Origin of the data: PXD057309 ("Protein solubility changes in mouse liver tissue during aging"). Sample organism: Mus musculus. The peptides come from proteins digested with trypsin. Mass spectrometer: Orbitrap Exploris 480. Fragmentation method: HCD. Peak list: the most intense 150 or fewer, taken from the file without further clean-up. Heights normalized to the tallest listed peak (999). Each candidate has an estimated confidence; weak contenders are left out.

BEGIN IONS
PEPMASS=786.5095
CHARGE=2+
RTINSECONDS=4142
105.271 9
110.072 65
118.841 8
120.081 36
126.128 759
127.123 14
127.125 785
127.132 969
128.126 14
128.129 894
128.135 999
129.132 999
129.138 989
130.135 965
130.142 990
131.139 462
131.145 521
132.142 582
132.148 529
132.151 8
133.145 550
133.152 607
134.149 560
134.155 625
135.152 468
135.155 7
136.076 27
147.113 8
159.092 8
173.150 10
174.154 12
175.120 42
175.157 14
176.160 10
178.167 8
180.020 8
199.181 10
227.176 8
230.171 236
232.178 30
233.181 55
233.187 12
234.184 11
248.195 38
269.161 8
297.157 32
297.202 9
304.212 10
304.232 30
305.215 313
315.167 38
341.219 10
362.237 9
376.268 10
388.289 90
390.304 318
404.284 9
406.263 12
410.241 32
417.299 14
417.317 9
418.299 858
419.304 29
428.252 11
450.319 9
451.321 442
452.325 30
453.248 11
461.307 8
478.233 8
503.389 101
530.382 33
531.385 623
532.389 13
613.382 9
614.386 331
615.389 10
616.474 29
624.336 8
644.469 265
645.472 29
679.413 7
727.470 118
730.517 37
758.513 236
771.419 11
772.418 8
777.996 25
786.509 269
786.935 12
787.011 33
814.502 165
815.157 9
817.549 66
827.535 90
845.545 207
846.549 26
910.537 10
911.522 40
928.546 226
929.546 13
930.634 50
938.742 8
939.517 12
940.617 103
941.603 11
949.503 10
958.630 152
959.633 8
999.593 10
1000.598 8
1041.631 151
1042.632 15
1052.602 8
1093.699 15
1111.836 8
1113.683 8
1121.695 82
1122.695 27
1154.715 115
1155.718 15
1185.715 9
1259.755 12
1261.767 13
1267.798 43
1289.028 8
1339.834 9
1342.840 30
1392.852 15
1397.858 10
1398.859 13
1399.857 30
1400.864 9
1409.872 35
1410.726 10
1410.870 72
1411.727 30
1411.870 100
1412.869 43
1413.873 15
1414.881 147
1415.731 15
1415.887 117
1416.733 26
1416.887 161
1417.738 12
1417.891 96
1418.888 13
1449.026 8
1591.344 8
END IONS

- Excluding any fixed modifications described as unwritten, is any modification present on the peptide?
  Yes. The peptide carries the following: a TMTpro tag on the N-terminus and a TMTpro tag on K8.

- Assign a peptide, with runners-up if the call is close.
  (tmtpro)-LIINSLYK(tmtpro) - 99%

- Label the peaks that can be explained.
  451.321 [y1]; 614.386 [y2]; 727.470 [y3]; 814.502 [y4]; 928.546 [y5]; 1041.631 [y6]; 1154.715 [y7]; 418.299 [b1]; 531.385 [b2]; 644.469 [b3]; 758.513 [b4]; 845.545 [b5]; 958.630 [b6]; 1121.695 [b7]; 910.537 [y5-H2O]; 911.522 [y5-NH3]; 827.535 [b5-H2O]; 940.617 [b6-H2O]; 941.603 [b6-NH3]; 390.304 [a1]; 503.389 [a2]; 616.474 [a3]; 730.517 [a4]; 817.549 [a5]; 930.634 [a6]; 1093.699 [a7]; 777.996 [parent-NH3^2]; 786.509 [parent^2]; 199.181 [int(II-CO)]; 227.176 [int(II)]; 297.157 [int(INS-H2O)]; 315.167 [int(INS)]; 341.219 [int(IIN)]; 428.252 [int(IINS)]; 478.233 [int(NSLY)]; 136.076 [immonium Y]; 305.215 [intact tag]; 126.128 [tag reporter]; 127.123 [tag reporter]; 127.125 [tag reporter]; 127.132 [tag reporter]; 128.126 [tag reporter]; 128.129 [tag reporter]; 128.135 [tag reporter]; 129.132 [tag reporter]; 129.138 [tag reporter]; 130.135 [tag reporter]; 130.142 [tag reporter]; 131.139 [tag reporter]; 131.145 [tag reporter]; 132.142 [tag reporter]; 132.148 [tag reporter]; 132.151 [tag reporter]; 133.145 [tag reporter]; 133.152 [tag reporter]; 134.149 [tag reporter]; 134.155 [tag reporter]; 135.152 [tag reporter]; 135.155 [tag reporter]; 419.304 [b1+i]; 452.325 [y1+i]; 532.389 [b2+i]; 615.389 [y2+i]; 645.472 [b3+i]; 787.011 [parent^2+i]; 846.549 [b5+i]; 929.546 [y5+i]; 959.633 [b6+i]; 1042.632 [y6+i]; 1122.695 [b7+i]; 1155.718 [y7+i]

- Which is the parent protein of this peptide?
  Endoplasmin (Hsp90b1, P08113), residues 88 to 95.

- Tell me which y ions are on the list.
  y1, y2, y3, y4, y5, y6 and y7.